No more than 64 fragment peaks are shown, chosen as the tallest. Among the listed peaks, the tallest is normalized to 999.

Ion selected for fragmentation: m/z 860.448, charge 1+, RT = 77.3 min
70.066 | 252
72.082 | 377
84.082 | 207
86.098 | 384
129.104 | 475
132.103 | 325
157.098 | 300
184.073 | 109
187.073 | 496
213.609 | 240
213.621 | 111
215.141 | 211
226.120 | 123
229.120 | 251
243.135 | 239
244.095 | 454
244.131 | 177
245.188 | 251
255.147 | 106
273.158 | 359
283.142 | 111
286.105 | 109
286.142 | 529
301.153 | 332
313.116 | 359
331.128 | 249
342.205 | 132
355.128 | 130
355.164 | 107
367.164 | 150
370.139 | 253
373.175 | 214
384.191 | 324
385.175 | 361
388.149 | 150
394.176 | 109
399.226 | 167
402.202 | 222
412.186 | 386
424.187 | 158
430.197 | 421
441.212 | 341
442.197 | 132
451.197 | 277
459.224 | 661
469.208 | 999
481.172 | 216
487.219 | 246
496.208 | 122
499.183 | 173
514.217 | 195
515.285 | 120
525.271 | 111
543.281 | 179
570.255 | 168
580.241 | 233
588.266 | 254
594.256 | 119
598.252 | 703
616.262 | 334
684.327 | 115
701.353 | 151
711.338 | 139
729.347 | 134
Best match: GEGSGVEIL - 95%
Modifications: none | Formula: C36H61N9O15 | Monoisotopic mass: 859.4287 Da | Matched intensity: 52% | Bond coverage: 7 of 8
Fragment annotation: Imm-V at 72.082; Imm-L/I at 86.098; y1 at 132.103; b2 at 187.073; internal SGV-H2O at 226.120; b3 at 244.095; internal SGV at 244.131; y2 at 245.188; internal GVE at 286.142; internal GSGV at 301.153; b4-H2O at 313.116; b4 at 331.128; internal VEI at 342.205; b5-H2O at 370.139; internal SGVE at 373.175; b5 at 388.149; internal GVEI at 399.226; a6 at 459.224; b6-H2O at 469.208; b6 at 487.219; a7 at 588.266; b7-H2O at 598.252; b7 at 616.262; a8 at 701.353; b8-H2O at 711.338; b8 at 729.347

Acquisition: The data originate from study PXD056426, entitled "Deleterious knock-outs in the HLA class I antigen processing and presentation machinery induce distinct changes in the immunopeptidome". The sample was taken from Homo sapiens. Conditions of this sample: strain: HAP1; material: cultured cells; extract: HLA class I immunopeptides (W6/32 immunoprecipitation). Digestion enzyme: none used. Instrument used: Q Exactive HF. Fragmentation used: HCD.